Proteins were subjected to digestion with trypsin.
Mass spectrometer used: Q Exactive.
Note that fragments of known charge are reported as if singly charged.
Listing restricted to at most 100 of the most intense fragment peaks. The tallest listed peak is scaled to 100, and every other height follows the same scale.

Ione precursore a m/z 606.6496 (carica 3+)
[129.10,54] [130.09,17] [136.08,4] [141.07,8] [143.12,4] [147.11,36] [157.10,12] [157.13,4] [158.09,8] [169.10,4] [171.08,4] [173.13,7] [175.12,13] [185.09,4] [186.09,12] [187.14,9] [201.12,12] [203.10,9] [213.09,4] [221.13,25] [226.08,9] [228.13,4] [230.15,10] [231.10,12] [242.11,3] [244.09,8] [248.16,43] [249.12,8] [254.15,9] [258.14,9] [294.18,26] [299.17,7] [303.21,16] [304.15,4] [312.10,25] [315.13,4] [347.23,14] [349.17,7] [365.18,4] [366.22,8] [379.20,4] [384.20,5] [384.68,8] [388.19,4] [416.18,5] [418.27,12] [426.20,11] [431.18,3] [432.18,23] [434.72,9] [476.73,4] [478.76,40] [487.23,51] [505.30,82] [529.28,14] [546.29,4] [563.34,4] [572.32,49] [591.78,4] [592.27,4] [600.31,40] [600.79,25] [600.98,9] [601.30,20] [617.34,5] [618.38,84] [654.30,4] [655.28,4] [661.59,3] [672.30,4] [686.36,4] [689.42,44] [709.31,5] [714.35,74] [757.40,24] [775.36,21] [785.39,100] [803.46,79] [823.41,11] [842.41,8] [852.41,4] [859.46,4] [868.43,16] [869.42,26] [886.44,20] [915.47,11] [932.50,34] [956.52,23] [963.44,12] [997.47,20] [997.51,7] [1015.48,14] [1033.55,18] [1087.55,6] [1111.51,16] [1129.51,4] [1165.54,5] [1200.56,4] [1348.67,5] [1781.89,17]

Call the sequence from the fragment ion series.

Neutral precursor mass: 1816.927 Da, from m/z 606.6496 at charge 3+.

The y series goes from the C-terminus, and its starting value is water plus a proton (19.018):
y1 147.11: +128.09 = K
y2 248.16: +101.05 = T
y3 347.23: +99.07 = V
y4 418.27: +71.04 = A
y5 505.30: +87.03 = S
y6 618.38: +113.08 = L/I
y7 689.42: +71.04 = A
y8 803.46: +114.04 = N
y9 932.50: +129.04 = E
y10 1033.55: +101.05 = T
MH+ - last y ion: 784.38 = a gap (residues unknown)

b ladder as read from the N-terminus, with a proton (1.007) as the base:
b? 487.23: +486.22 = a gap (residues unknown)
b? 600.31: +113.08 = L/I
b? 714.35: +114.04 = N
b? 785.39: +71.04 = A
b? 886.44: +101.05 = T
b? 1015.48: +129.04 = E
b? 1129.51: +114.03 = N
b? 1200.56: +71.05 = A

Result: <gap 486.22>LNATENALSAVTK, incomplete where a mass is shown. Read L as L or I.

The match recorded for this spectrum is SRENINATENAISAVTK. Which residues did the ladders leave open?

- SREN: calculated 486.219, observed 486.22
Calculated mass 1816.928 Da; observed 1816.927 Da.

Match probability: 99%
Interpreted peaks:
mz,ion
129.10,y1-H2O
130.09,y1-NH3
147.11,y1
158.09,int. NA-CO
186.09,int. NA
201.12,y4-NH3^2
203.10,int. TE-CO
213.09,int. TE-H2O
226.08,int. EN-H2O
228.13,int. NI
230.15,y2-H2O
231.10,int. TE
244.09,int. EN
248.16,y2
258.14,int. SAV
299.17,int. INA
315.13,int. ENA
347.23,y3
349.17,b6-NH3^2
384.20,b7-H2O^2
384.68,b7-NH3^2
416.18,int. NATE
418.27,y4
434.72,b8-H2O^2
487.23,b4
505.30,y5
572.32,a5
591.78,b11-H2O^2
592.27,b11-NH3^2
600.31,b5
600.79,b11^2
600.98,parent-NH3^3
618.38,y6
686.36,a6
689.42,y7
714.35,b6
785.39,b7
803.46,y8
868.43,b8-H2O
869.42,b8-NH3
886.44,b8
915.47,y9-NH3
932.50,y9
997.47,b9-H2O
1015.48,b9
1033.55,y10
1087.55,y11-NH3
1111.51,b10-H2O
1129.51,b10
1200.56,b11